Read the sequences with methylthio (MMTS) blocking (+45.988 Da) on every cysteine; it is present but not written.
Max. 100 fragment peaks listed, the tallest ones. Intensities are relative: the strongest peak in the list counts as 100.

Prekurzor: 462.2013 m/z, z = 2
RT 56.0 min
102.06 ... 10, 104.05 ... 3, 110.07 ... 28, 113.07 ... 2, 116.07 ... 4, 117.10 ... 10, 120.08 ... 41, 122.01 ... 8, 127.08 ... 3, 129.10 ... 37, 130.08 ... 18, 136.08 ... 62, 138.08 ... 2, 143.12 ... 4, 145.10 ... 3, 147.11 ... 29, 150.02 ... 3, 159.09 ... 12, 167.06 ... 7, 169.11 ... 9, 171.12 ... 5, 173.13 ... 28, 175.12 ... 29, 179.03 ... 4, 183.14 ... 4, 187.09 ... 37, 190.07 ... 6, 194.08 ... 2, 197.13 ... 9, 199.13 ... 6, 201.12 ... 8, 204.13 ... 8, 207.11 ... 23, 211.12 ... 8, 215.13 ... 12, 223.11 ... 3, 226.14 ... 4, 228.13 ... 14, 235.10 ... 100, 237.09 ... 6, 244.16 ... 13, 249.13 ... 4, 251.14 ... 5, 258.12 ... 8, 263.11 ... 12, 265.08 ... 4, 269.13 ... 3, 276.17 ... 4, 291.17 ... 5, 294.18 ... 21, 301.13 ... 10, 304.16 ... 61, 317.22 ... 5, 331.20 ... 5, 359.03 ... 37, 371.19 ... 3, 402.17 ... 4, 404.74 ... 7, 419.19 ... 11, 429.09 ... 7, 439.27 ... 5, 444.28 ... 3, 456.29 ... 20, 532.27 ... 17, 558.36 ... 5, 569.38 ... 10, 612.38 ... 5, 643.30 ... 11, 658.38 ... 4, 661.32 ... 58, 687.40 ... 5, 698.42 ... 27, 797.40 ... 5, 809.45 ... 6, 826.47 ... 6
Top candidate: CIELDER
Est. probability: 95%
Calculated mass: 922.3888 Da | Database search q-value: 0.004 | Source protein: COP9 signalosome complex subunit 3 (COPS3, Q5ZJF1) | Protein's organism: Gallus gallus
Fragment ions: 102.06 -> imm E, 122.01 -> a1, 175.12 -> y1, 304.16 -> y2, 532.27 -> y4, 643.30 -> y5-H2O, 661.32 -> y5

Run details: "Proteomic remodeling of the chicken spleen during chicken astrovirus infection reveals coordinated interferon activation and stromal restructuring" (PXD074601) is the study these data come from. Organism(s): Gallus gallus. Conditions of this sample: strain: specific-pathogen-free White Leghorn; material: spleen; time: 4 days post-infection. The peptides come from proteins digested with trypsin. What were the spectra measured on? Q Exactive.